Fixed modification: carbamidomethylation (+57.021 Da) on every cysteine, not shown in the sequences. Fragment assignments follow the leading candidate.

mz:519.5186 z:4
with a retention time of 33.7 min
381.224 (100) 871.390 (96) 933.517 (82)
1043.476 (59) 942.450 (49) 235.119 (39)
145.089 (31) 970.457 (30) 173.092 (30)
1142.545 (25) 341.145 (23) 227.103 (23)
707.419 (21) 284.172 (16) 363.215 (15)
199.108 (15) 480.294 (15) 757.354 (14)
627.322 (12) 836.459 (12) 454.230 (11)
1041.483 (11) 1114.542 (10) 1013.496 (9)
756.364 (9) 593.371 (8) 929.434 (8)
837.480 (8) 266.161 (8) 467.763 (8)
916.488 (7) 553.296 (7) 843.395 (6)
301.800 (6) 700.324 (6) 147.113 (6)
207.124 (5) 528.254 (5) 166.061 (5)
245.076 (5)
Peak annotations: 147.11: y1+, 173.09: b2+, 199.11: int. PE-CO, 207.12: int. PH-CO, 227.10: int. PE, 235.12: int. PH, 245.08: int. DE, 266.16: y2-H2O+, 284.17: y2+, 341.15: int. PEN, 363.22: y3-H2O+, 381.22: y3+, 454.23: int. PENL, 480.29: y4+, 553.30: int. PENLV, 593.37: y5+, 707.42: y6+, 836.46: y7+, 916.49: y8-NH3+, 929.43: b9+, 933.52: y8+, 1043.48: b10+, 1114.54: a11+, 1142.55: b11+
Best match: TADEVRAEGNVPENLVPHK
Estimated confidence: 0.99
Modified residues: none
Elemental formula: C88H143N27O31
Precursor error: +0.5 ppm
Bond coverage: 11 of 18
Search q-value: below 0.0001
Taxon: Sordaria macrospora
Order not shown by the fragments: T1-A2, D3-G9

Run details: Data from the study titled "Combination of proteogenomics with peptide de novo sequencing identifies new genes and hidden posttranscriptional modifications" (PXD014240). This one is from Sordaria macrospora. The sample: strain: R19027 (wild type); genotype: wild type; genome: PRJNA391581; material: mycelium; time: 7 days; medium: BMM liquid medium; method: trypsin digestion, pH 8. Proteins were proteolysed with trypsin.